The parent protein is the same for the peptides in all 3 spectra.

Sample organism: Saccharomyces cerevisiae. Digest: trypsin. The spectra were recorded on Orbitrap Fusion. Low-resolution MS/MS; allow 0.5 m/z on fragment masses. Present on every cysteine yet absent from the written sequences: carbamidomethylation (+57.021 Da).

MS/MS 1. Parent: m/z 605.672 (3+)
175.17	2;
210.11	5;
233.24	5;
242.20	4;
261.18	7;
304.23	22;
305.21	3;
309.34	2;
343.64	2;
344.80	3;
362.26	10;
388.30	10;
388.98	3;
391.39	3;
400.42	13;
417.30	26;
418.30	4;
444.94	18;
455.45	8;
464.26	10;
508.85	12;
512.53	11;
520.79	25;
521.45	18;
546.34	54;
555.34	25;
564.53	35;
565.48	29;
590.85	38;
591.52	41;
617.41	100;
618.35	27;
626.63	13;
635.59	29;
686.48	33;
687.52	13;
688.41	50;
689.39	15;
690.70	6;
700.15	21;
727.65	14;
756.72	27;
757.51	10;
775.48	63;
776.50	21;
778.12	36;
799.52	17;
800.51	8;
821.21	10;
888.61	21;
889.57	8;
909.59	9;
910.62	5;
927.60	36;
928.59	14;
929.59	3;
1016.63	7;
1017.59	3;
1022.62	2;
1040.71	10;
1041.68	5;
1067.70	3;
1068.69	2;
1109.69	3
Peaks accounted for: [(175.17, "y1"), (304.23, "y2"), (417.30, "y3"), (546.34, "y4"), (617.41, "y5"), (309.34, "y5^2+"), (688.41, "y6"), (344.80, "y6^2+"), (775.48, "y7"), (388.30, "y7^2+"), (888.61, "y8"), (444.94, "y8^2+"), (1016.63, "y9"), (508.85, "y9^2+"), (727.65, "y13^2+"), (778.12, "y14^2+"), (261.18, "b2"), (362.26, "b3"), (686.48, "b6"), (799.52, "b7"), (927.60, "b8"), (464.26, "b8^2+"), (1040.71, "b9"), (520.79, "b9^2+"), (564.53, "b10^2+"), (635.59, "b12^2+"), (700.15, "b13^2+"), (756.72, "b14^2+"), (821.21, "b15^2+"), (909.59, "b8-18"), (455.45, "b8-18^2+"), (1022.62, "b9-18"), (1109.69, "b10-18"), (590.85, "b11-18^2+"), (626.63, "b12-18^2+"), (233.24, "a2"), (555.34, "b5-18 or b10-18^2+"), (418.30, "y3 isotope"), (618.35, "y5 isotope"), (687.52, "b6 isotope"), (689.39, "y6 isotope"), (776.50, "y7 isotope"), (800.51, "b7 isotope"), (889.57, "y8 isotope"), (928.59, "b8 isotope"), (1017.59, "y9 isotope"), (1041.68, "b9 isotope")]
Top candidate: IFTPNLLQISAAELER (0.99)

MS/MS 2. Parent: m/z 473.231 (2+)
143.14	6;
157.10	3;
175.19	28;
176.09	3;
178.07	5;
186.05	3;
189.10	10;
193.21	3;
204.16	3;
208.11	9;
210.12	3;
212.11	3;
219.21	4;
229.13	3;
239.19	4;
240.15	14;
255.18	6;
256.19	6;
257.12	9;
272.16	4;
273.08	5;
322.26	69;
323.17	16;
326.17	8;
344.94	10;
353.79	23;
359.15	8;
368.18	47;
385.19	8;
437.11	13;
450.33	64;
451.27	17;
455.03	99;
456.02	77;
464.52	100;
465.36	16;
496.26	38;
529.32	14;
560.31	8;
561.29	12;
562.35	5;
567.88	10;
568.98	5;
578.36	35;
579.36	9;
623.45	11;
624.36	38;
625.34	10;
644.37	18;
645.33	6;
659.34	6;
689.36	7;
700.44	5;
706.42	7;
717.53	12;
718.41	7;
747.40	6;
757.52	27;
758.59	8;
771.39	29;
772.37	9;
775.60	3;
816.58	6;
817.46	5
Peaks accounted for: [(175.19, "y1"), (322.26, "y2"), (450.33, "y3"), (578.36, "y4"), (706.42, "y5"), (353.79, "y5^2+"), (240.15, "b2"), (368.18, "b3"), (496.26, "b4"), (624.36, "b5"), (771.39, "b6"), (157.10, "y1-18"), (560.31, "y4-18"), (561.29, "y4-17"), (689.36, "y5-17"), (212.11, "a2"), (464.52, "p-18^2+"), (451.27, "y3 isotope"), (562.35, "y4-17 isotope"), (579.36, "y4 isotope"), (625.34, "b5 isotope"), (772.37, "b6 isotope")]
Top candidate: [Gln->pyro-Glu]-QQQQQFR (0.98)

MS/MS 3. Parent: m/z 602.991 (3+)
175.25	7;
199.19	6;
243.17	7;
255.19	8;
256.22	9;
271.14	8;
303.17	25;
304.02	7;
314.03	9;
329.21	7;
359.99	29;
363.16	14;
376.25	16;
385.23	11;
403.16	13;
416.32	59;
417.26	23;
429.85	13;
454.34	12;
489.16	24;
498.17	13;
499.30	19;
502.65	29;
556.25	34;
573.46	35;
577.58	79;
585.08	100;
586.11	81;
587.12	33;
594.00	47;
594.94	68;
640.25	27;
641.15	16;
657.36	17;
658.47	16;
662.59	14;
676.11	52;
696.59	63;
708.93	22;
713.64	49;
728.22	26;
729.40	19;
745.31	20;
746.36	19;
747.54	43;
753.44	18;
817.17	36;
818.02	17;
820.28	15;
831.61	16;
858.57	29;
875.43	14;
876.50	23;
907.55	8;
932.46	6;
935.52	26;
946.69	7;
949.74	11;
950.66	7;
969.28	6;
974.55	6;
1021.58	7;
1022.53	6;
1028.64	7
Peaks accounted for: [(175.25, "y1"), (303.17, "y2"), (657.36, "y5"), (329.21, "y5^2+"), (949.74, "y7"), (745.31, "b7"), (858.57, "b8"), (429.85, "b8^2+"), (1021.58, "b9"), (817.17, "b14^2+"), (932.46, "y7-17"), (416.32, "y3 or b4"), (696.59, "y11^2+ or b12^2+"), (950.66, "y7 isotope"), (1022.53, "b9 isotope")]
Top candidate: KADTDTLLYEQIIQR (0.99)

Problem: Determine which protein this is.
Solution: SWI/SNF chromatin-remodeling complex subunit SNF5 (SNF5, P18480).

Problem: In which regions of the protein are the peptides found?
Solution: QQQQQFR (206-212), KADTDTLLYEQIIQR (331-345), IFTPNLLQISAAELER (647-662).

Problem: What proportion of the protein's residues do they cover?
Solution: 38 of 905 residues, which is 4%.